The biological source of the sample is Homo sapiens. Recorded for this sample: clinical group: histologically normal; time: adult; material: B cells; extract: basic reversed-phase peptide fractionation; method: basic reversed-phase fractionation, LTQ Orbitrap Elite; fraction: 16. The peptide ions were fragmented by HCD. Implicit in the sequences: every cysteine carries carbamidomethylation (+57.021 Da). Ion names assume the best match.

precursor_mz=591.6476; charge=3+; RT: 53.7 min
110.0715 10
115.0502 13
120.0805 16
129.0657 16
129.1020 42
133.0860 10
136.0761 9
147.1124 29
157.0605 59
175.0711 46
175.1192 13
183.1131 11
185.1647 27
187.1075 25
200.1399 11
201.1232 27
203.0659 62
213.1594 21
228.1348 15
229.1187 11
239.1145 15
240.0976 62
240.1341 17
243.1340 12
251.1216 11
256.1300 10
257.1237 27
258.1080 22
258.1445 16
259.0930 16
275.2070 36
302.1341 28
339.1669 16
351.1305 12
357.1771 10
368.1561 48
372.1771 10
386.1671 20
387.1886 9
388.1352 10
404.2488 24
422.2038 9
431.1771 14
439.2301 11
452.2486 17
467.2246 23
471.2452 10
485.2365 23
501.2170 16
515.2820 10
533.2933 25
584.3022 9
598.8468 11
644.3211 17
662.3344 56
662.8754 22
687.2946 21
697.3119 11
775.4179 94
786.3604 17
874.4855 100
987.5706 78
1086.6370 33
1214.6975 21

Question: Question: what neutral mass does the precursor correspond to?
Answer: By the relation M = (m/z − 1.00728) × 3, M is 1771.921 Da.

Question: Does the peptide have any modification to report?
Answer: No modification to report.

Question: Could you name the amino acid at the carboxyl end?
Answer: K = lysine.

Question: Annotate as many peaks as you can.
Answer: 147.1124 (y1 +K) | 275.2070 (y2 +K) | 404.2488 (y3 +E) | 533.2933 (y4 +E) | 662.3344 (y5 +E) | 775.4179 (y6 +I) | 874.4855 (y7 +V) | 987.5706 (y8 +I) | 1086.6370 (y9 +V) | 1214.6975 (y10 +Q) | 203.0659 (b2 +SD) | 302.1341 (b3 +V) | 431.1771 (b4 +E) | 687.2946 (b6 +QQ) | 786.3604 (b7 +V) | 129.1020 (y1-H2O) | 515.2820 (y4-H2O) | 258.1445 (y4-H2O²⁺) | 644.3211 (y5-H2O) | 598.8468 (y10-H2O²⁺) | 662.8754 (y11-H2O²⁺) | 175.0711 (a2) | 185.1647 (int VI-CO) | 200.1399 (int QV-CO) | 201.1232 (int VE-CO) | 213.1594 (int VI) | 228.1348 (int QV) | 229.1187 (int VE) | 240.0976 (int EQ-H2O) | 243.1340 (int IE) | 257.1237 (int QQ) | 258.1080 (int EQ) | 259.0930 (int EE) | 339.1669 (int VEQ-H2O) | 357.1771 (int VEQ) | 368.1561 (int EQQ-H2O) | 372.1771 (int IEE) | 386.1671 (int EQQ) | 387.1886 (int EEK) | 388.1352 (int EEE) | 471.2452 (int VIEE) | 485.2365 (int VEQQ) | 501.2170 (int IEEE)

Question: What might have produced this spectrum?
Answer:
  SDVEQQVIVIEEEKK - 99%